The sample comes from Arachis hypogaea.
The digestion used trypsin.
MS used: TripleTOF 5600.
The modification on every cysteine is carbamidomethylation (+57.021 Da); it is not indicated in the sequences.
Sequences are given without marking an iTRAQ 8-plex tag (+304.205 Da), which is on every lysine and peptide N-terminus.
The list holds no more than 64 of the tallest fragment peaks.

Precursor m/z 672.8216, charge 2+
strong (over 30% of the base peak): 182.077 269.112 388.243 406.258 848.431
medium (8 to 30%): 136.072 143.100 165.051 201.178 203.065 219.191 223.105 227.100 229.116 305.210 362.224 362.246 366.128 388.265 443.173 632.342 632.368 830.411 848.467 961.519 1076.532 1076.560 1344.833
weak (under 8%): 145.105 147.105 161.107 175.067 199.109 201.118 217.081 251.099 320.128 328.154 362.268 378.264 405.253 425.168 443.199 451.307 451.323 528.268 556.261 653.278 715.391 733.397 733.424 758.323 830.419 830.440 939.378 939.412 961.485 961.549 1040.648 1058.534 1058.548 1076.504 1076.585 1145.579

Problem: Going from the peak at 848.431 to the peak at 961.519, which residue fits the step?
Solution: The difference is 113.088, which corresponds to leucine or isoleucine (L/I), residue mass 113.084.

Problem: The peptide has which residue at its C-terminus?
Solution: Y = tyrosine.

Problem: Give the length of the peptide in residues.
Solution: Length: 9 residues.

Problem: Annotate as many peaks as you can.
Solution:
136.072	Imm-Y
182.077	y_1
251.099	y_2-H2O
269.112	y_2
305.210	whole tag
366.128	y_3-H2O
378.264	a_1
406.258	b_1
443.173	internal PETD
556.261	internal PETDI
632.368	b_3
715.391	b_4-H2O
733.397	b_4
830.419	b_5-H2O
848.431	b_5
939.378	y_8
961.519	b_6
1058.534	b_7-H2O
1076.532	b_7
1145.579	b_8-H2O

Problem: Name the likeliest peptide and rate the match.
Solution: TPETDIDSY - 0.99

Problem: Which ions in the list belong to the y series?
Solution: y1, y2 and y8.